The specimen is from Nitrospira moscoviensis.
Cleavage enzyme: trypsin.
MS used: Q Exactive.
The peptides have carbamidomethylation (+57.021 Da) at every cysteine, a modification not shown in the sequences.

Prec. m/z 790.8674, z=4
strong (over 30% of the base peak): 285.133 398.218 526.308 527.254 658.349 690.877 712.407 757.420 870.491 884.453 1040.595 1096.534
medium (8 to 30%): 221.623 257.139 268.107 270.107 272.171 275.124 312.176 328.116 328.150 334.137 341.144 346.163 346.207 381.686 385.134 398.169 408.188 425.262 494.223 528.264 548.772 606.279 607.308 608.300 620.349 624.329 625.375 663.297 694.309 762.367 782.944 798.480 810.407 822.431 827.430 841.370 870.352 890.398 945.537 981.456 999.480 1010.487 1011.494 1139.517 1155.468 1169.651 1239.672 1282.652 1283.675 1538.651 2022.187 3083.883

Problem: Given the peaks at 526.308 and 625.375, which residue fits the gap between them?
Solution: The two peaks differ by 99.067; this matches valine (V), residue mass 99.068.

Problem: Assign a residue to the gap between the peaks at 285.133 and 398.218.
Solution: They sit 113.085 apart, and that matches leucine or isoleucine (L/I) (residue mass 113.084).

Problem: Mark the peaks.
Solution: 257.14 -> a2, 270.11 -> PDG internal, 285.13 -> b2, 312.18 -> y2, 328.15 -> ETP internal, 385.13 -> DPDG internal, 398.22 -> b3, 425.26 -> y3, 526.31 -> y4, 527.25 -> b4, 548.77 -> y10(2+), 606.28 -> y11(2+), 625.38 -> y5, 712.41 -> y6, 810.41 -> y7-NH3, 827.43 -> y7, 884.45 -> y8, 890.40 -> b15(2+), 999.48 -> y9, 1096.53 -> y10

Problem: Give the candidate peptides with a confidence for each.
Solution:
- FHLEPMETPVCHMAVVADPDGN(deam)SVTIHR | confident

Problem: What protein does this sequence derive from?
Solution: Putative Lactoylglutathione lyase (NITMOv2_0453, A0A0K2G7P0), residues 91 to 118.